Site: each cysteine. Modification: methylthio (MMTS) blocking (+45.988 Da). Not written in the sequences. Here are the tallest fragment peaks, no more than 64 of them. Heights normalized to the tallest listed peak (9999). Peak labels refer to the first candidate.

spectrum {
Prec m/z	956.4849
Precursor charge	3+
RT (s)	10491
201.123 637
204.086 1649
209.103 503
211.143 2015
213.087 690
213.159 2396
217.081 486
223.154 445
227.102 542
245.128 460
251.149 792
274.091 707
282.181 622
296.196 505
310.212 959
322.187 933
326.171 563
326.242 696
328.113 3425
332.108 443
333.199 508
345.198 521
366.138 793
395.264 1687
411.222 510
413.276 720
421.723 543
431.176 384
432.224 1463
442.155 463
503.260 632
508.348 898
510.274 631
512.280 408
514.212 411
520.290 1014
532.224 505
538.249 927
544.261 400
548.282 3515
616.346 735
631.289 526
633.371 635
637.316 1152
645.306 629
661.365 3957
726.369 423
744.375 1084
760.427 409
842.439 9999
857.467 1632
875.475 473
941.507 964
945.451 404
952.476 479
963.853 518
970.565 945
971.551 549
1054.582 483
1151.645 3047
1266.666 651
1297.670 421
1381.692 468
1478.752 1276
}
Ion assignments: 432.224 is y3, 503.260 is y4, 616.346 is y5, 842.439 is y7, 421.723 is y7(2+), 941.507 is y8, 1054.582 is y9, 1151.645 is y10, 1266.666 is y11, 1381.692 is y12, 1478.752 is y13, 213.159 is b2, 326.242 is b3, 413.276 is b4, 875.475 is b8, 395.264 is b4-H2O, 508.348 is b5-H2O, 744.375 is b7-H2O, 857.467 is b8-H2O, 201.123 is internal-LS, 209.103 is internal-AH, 211.143 is internal-PL, 213.087 is internal-PD, 217.081 is internal-TD, 223.154 is internal-HI-CO, 227.102 is internal-PE, 251.149 is internal-HI, 310.212 is internal-PLV, 322.187 is internal-IAH, 326.171 is internal-DPL, 328.113 is internal-PDD, 411.222 is internal-PEIA, 442.155 is internal-NPDD, 538.249 is internal-PDDPL, 548.282 is internal-PEIAH, 637.316 is internal-PDDPLV, 661.365 is internal-PEIAHI
Leading candidate: VLLSICSLLTDANPDDPLVPEIAHIY (very high)
Molecular formula: C129H207N29O40S2; Matched intensity: 77%; Bond coverage: 14 of 25; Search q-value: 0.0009; From protein: Ubiquitin-conjugating enzyme E2 4 (UBC4, P15731); Location: 103-128; Measured neutral mass: 2866.433 Da; Specificity: one end was not made by the enzyme

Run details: Sample species: Saccharomyces cerevisiae. Conditions of this sample: material: whole cell lysate, affinity pulldown eluate; medium: YPD; time: mid-exponential phase. The enzyme used for digestion was trypsin. The instrument used was Q Exactive.